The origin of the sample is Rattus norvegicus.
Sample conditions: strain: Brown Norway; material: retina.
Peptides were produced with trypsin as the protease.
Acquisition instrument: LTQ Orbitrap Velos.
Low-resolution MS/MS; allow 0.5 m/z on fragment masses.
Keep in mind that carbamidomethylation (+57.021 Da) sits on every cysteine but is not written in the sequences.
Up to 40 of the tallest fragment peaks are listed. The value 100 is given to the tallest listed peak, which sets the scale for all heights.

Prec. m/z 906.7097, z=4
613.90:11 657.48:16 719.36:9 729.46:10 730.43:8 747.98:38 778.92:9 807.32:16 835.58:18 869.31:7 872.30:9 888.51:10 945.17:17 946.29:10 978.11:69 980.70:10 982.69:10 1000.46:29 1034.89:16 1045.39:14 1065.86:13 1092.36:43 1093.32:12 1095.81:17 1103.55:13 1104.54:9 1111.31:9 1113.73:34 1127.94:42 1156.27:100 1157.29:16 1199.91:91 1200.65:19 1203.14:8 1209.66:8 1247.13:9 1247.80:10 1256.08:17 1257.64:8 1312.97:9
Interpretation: EAALKESGDVLLSGADIFAELGEVVSGAKPAYCEK [0.90]
Elemental formula: C159H255N39O55S; Error: +0.6 ppm; Bonds covered: 13 of 34; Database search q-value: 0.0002; From protein: Ketimine reductase mu-crystallin (Crym, Q9QYU4); Protein's organism: Rattus norvegicus; Order not fixed by the main ion series: E1-S7, G8-V10, F18-A19, E20-L21, E23-V25, S26-K35
Interpreted peaks:
719.36,y13++
747.98,y14++
869.31,y16++
978.11,y18++
1034.89,y19++
1092.36,y20++
1127.94,y21++
1156.27,y22++
1199.91,y23++
1256.08,y24++
1312.97,y25++
729.46,b7+
1000.46,b10+
1113.73,b11+
613.90,b12++
657.48,b13++
778.92,b16++
835.58,b17++
1065.86,b21++
1257.64,b25++